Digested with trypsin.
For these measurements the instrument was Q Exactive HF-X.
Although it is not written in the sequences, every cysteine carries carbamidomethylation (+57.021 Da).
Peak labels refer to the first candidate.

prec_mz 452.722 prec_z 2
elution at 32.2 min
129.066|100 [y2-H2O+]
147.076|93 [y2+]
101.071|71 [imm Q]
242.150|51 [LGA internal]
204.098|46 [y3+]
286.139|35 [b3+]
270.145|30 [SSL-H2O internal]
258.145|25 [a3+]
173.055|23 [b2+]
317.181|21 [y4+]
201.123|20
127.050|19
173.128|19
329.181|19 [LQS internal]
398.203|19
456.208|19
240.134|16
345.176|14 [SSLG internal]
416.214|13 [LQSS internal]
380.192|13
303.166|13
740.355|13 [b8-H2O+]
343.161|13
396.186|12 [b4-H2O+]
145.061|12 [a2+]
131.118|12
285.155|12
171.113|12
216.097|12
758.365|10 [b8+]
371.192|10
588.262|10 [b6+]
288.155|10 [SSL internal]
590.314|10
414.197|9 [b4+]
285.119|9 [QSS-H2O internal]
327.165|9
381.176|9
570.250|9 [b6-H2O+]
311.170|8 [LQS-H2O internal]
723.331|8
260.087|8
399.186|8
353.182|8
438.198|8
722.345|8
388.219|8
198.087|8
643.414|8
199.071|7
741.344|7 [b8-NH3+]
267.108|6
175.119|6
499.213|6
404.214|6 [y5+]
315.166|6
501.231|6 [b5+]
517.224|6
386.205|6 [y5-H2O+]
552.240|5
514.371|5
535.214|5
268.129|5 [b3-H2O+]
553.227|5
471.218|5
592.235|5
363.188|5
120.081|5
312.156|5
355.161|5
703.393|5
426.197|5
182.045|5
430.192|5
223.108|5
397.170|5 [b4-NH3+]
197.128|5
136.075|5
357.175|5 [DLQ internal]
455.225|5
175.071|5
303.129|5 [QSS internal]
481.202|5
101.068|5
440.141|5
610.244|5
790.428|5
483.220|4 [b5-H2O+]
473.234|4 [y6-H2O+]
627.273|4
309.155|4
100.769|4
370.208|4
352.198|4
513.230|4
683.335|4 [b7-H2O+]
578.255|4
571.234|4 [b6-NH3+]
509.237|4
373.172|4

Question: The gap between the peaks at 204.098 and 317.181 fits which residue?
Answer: The gap equals 113.083 and corresponds to leucine or isoleucine (L/I), which has a residue mass of 113.084.

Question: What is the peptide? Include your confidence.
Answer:
* GDLQSSLGAG, 0.99

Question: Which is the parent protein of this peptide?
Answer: Diacylglycerol acyltransferase/mycolyltransferase Ag85B (fbpB, P9WQP1, Mycobacterium tuberculosis), residues 316 to 325.

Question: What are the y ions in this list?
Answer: y2, y3, y4 and y5.